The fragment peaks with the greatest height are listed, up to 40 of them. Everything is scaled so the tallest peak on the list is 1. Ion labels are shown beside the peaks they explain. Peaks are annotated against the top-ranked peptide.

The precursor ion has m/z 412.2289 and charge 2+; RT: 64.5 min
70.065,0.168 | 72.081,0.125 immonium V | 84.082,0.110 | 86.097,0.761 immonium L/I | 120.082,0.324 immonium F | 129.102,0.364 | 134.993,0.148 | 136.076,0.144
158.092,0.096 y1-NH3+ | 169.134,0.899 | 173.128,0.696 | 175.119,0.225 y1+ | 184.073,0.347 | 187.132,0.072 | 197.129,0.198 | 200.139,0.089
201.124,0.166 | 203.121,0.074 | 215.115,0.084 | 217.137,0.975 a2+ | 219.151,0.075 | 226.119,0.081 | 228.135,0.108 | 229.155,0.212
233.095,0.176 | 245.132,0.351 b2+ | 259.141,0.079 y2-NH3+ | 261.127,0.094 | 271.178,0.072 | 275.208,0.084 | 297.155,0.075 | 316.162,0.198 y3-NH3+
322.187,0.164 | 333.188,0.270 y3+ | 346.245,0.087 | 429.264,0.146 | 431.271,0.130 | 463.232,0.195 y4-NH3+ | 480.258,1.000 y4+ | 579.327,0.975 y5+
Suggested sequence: IMVFGTR [95%]
Mods: none
Intensity explained: 52%
Bond coverage: 4 of 6
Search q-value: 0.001
Peptide ends: one end was not made by the enzyme
Residues whose order the peaks leave open: I1-M2, G5-T6

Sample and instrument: The biological source of the sample is Mus musculus. Sample details: strain: CBB6F1; material: mandible (dentary); genotype: wild type; treatment: post-mortem at 21 °C; time: 24 h post-mortem. The protease used was trypsin. The instrument used was Q Exactive.